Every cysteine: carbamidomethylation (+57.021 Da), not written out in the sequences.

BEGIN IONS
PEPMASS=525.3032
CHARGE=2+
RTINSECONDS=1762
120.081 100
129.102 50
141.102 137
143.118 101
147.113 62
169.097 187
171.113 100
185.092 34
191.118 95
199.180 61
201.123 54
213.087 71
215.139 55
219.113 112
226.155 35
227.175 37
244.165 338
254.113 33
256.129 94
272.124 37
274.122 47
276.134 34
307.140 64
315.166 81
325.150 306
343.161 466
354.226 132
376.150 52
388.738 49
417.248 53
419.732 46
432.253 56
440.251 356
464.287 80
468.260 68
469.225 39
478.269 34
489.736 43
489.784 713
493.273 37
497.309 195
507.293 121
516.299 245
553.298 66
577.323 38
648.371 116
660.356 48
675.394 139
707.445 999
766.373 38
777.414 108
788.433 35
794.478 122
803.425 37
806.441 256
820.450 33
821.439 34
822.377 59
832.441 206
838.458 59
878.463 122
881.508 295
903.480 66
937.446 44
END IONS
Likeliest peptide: APSSPLPGVPK (99%)
Modifications: none; Formula: C48H80N12O14; Measured neutral mass: 1048.592 Da
Interpreted peaks:
129.10 y_1-H2O
141.10 a_2
147.11 y_1
169.10 b_2
185.09 int(PS)
226.16 y_2-H2O
244.17 y_2
254.11 int(PSS-H2O)
256.13 b_3
272.12 int(PSS)
315.17 a_4
325.15 b_4-H2O
343.16 b_4
354.23 y_7 2+
388.74 y_8-H2O 2+
432.25 y_9-H2O 2+
464.29 int(PLPGV)
489.78 y_10 2+
497.31 y_5
516.30 precursor-H2O 2+
553.30 b_6
707.45 y_7
788.43 b_9-H2O
794.48 y_8
806.44 b_9
881.51 y_9

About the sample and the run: Experimental condition: run type: standard. Fragmentation technique: HCD. Sample: chemically synthesised peptides.